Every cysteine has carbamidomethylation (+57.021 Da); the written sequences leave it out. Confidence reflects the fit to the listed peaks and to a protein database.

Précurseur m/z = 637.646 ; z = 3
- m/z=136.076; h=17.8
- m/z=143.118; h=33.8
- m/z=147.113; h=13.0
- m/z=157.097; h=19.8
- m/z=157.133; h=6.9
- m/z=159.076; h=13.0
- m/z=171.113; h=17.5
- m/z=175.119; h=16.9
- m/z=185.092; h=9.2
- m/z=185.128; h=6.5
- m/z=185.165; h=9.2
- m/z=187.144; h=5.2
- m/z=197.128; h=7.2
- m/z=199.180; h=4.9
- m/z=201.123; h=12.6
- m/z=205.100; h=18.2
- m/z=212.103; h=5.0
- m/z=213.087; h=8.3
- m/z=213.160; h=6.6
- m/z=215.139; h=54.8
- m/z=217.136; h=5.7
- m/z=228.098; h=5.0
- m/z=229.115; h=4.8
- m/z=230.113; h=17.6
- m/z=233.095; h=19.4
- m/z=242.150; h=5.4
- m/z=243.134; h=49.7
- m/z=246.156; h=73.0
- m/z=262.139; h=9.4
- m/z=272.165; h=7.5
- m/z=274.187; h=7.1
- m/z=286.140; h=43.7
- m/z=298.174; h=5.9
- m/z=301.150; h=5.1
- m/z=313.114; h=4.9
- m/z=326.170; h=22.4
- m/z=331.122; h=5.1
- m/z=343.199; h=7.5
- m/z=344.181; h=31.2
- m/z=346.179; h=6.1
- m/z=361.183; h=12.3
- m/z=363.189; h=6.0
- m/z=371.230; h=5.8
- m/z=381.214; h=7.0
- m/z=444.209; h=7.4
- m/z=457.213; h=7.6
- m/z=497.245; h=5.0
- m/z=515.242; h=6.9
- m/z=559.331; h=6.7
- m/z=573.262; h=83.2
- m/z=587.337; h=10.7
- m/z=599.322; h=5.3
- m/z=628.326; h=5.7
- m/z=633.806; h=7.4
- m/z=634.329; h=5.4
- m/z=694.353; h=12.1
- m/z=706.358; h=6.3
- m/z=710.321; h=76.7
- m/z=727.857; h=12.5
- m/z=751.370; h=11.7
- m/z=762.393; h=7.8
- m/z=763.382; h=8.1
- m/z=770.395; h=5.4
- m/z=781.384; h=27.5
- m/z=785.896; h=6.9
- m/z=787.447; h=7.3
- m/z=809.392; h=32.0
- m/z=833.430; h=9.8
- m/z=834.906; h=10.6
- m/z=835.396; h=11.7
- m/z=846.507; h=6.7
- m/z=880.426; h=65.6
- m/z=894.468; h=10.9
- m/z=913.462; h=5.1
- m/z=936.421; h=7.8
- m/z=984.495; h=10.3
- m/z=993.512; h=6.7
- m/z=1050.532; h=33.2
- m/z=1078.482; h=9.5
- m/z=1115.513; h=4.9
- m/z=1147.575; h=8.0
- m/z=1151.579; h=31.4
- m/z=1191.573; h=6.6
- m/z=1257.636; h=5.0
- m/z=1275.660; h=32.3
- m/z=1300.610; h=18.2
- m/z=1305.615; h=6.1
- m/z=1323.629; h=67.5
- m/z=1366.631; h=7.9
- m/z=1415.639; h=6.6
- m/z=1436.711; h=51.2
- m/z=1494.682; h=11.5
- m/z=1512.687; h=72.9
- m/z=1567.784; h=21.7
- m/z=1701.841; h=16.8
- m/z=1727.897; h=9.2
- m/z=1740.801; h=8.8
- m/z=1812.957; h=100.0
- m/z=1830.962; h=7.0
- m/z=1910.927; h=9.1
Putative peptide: GLDLPDGGHLTHGFMTDK
Estimated probability: 65%
Fragment matches: {"y1+ +K": 147.113, "y2+ +D": 262.139, "y3+ +T": 363.189, "y8+": 936.421, "y12+": 1300.610, "y13+ +D": 1415.639, "y14+ +P": 1512.687, "y16+ +DL": 1740.801, "b2+ +GL": 171.113, "b3+ +D": 286.140, "y14-H2O+": 1494.682, "b4-H2O+": 381.214, "a2+": 143.118}

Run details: The sample originates from Nematostella vectensis. Peptides were produced with trypsin as the protease. Note that the instrument was Q Exactive. Where isotope peaks gave a fragment's charge, it was converted to its singly charged m/z.